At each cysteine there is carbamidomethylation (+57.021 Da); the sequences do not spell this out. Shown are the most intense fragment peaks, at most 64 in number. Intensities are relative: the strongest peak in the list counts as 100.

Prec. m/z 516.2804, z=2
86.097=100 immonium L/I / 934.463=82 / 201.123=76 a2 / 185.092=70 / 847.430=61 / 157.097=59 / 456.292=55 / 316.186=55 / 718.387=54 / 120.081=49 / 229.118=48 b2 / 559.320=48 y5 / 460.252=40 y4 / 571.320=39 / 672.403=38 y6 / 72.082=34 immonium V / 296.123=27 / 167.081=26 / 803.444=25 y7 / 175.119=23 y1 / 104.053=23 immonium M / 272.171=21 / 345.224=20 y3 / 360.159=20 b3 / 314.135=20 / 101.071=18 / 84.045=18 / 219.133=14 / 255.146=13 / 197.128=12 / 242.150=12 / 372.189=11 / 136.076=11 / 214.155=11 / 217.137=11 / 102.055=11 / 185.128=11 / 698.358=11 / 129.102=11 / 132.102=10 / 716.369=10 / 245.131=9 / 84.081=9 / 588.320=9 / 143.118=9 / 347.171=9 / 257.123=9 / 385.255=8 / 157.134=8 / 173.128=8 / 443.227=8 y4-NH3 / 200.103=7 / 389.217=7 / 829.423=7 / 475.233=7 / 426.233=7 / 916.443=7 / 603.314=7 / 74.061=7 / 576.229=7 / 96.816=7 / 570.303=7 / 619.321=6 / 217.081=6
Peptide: DLMLVN(deam)GLR, 99%
Molecular formula: C44H78N12O14S
Calculated monoisotopic mass: 1030.5481 Da
Precursor error: -1.8 ppm
Backbone bonds with an ion: 6 of 8
Measured neutral mass: 1030.546 Da
Order not fixed by the main ion series: D1-L2, G7-L8

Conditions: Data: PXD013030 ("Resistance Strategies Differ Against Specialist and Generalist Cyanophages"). Conditions of this sample: organism: Synechococcus; treatment: uninfected. Digestion was done with trypsin. Note that the data were acquired on Q Exactive with HCD fragmentation.